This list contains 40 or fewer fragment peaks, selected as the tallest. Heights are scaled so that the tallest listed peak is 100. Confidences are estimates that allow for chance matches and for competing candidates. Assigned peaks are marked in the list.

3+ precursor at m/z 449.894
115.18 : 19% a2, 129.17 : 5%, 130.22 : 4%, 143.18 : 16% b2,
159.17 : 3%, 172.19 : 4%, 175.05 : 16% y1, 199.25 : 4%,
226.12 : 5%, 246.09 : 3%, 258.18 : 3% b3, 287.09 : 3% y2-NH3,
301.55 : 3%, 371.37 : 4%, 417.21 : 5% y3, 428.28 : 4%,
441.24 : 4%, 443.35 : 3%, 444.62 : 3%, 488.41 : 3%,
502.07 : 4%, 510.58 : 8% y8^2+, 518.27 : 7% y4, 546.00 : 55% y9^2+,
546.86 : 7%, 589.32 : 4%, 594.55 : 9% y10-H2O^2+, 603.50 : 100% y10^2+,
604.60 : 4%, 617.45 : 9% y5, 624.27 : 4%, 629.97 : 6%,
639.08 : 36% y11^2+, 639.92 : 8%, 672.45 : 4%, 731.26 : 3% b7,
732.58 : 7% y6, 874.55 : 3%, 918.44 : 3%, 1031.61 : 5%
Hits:
  AADAMRDVTLER, 0.99
Calculated monoisotopic mass: 1346.6612 Da; Bond coverage: 9 of 11; Neutral mass: 1346.660 Da; Order taken from the database: M5-R6, L10-E11

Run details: The sample under study is from Methylorubrum extorquens PA1. Experimental condition: strain: PA1; material: bacterial cells. Enzyme used for proteolysis: trypsin. Measured on Orbitrap Fusion (HCD). Fragment masses are of low resolution, good to about 0.5 m/z.